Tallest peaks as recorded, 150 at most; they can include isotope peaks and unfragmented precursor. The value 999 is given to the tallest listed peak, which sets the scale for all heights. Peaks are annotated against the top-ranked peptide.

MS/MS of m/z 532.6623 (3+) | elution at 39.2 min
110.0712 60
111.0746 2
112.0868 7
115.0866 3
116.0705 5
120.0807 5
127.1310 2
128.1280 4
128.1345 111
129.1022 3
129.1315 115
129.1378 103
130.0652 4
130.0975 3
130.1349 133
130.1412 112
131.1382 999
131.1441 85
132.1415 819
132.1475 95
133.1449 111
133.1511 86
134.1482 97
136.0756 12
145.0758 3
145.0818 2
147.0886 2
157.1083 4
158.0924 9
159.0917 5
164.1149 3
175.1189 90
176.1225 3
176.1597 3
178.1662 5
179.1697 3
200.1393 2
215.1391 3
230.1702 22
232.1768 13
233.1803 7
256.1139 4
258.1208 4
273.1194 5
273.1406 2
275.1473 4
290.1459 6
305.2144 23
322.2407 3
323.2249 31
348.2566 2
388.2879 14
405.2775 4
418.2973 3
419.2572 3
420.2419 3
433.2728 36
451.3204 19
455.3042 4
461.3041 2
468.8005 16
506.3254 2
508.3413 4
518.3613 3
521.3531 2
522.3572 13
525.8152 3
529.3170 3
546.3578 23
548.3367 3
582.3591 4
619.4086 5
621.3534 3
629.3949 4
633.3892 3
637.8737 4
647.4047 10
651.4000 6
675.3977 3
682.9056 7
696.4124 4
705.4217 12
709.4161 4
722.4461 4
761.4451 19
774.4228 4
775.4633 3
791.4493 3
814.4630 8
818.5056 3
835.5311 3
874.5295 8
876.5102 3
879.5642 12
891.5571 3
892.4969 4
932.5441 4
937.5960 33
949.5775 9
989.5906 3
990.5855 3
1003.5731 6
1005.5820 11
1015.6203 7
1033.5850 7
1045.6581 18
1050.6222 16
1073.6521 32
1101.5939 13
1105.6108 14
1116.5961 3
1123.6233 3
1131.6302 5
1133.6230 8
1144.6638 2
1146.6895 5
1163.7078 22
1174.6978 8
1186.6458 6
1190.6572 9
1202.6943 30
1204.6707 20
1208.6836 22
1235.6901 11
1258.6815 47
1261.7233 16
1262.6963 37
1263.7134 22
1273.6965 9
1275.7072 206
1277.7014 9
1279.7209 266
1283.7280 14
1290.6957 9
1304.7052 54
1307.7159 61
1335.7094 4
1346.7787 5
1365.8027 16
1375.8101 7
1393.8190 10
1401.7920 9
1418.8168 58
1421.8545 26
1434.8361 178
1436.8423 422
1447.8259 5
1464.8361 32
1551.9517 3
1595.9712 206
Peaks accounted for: 175.1189 y1 +R | 290.1459 y2 +D | 722.4461 y3 +K(tmtpro) | 835.5311 y4 +L | 949.5775 y5 +N | 1050.6222 y6 +T | 525.8152 y6^2 | 1163.7078 y7 +L | 582.3591 y7^2 | 433.2728 b1 +(tmtpro)-Q | 546.3578 b2 +L | 647.4047 b3 +T | 761.4451 b4 +N | 874.5295 b5 +L | 1421.8545 b7 +K(tmtpro)D | 157.1083 y1-H2O | 158.0924 y1-NH3 | 273.1194 y2-NH3 | 705.4217 y3-NH3 | 818.5056 y4-NH3 | 932.5441 y5-NH3 | 1146.6895 y7-NH3 | 629.3949 b3-H2O | 405.2775 a1 | 518.3613 a2 | 619.4086 a3 | 1595.9712 precursor | 112.0868 Imm-R-NH3 | 305.2144 tag ion | 127.1310 reporter ion | 128.1280 reporter ion | 128.1345 reporter ion | 129.1315 reporter ion | 129.1378 reporter ion | 130.1349 reporter ion | 130.1412 reporter ion | 131.1382 reporter ion | 131.1441 reporter ion | 132.1415 reporter ion | 132.1475 reporter ion | 133.1449 reporter ion | 133.1511 reporter ion | 134.1482 reporter ion | 176.1225 y1 M+1
Possible sequences:
1. (tmtpro)-QLTNLK(tmtpro)DR | 90%
Calculated monoisotopic mass: 1594.9652 Da
Backbone bonds with an ion: 7 of 7
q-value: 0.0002

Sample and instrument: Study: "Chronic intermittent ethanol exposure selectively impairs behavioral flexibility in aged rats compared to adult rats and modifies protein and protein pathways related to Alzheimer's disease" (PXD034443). The sample originates from Rattus norvegicus. Experimental condition: material: hippocampus; time: aged (70 weeks old at start); tmt mix: ethanol gavage and water gavage rats; fraction: 12. Digestion of the proteins employed trypsin. Tandem mass spectra were obtained on Q Exactive HF.